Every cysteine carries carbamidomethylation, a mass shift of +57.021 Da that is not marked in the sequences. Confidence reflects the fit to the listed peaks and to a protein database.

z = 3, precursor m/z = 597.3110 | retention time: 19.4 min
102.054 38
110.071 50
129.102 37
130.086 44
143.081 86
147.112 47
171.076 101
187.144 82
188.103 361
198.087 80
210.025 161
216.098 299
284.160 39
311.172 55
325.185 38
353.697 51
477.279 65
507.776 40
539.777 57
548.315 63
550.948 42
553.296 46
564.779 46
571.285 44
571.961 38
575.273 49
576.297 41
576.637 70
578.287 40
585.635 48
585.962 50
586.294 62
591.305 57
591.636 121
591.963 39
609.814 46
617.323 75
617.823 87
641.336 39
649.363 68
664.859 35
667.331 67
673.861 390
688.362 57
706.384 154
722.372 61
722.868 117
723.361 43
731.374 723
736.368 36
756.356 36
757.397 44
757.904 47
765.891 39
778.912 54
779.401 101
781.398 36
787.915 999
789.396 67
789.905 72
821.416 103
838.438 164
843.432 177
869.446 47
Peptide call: NTLDLRQQN(+0.98)GTASSRK
Probability correct: 98%
Error: +1.9 ppm; Explained intensity: 67%; Backbone bonds with an ion: 11 of 15; From protein: G-patch domain and KOW motifs-containing protein (GPKOW, Q92917); Protein positions: 300-315; Observed mass: 1788.911 Da; Order not fixed by the main ion series: R6-Q8, S13-R15
Fragment annotation:
m/z 129.102: y1-H2O
m/z 130.086: y1-NH3
m/z 147.112: y1
m/z 188.103: a2
m/z 198.087: b2-H2O
m/z 216.098: b2
m/z 311.172: b3-H2O
m/z 325.185: y6²⁺
m/z 353.697: y7²⁺
m/z 477.279: y4
m/z 548.315: y5
m/z 571.285: b10²⁺
m/z 591.305: p-H2O³⁺
m/z 591.636: p-NH3³⁺
m/z 617.323: y11²⁺
m/z 617.823: y11²⁺ isotope
m/z 649.363: y6
m/z 664.859: y12-H2O²⁺
m/z 673.861: y12²⁺
m/z 706.384: y7
m/z 722.372: y13-H2O²⁺
m/z 731.374: y13²⁺
m/z 778.912: y14-H2O²⁺
m/z 779.401: y14-NH3²⁺
m/z 787.915: y14²⁺
m/z 821.416: y8
m/z 838.438: y15²⁺

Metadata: organism=Homo sapiens. Protease used: trypsin. Fragmentation type: HCD.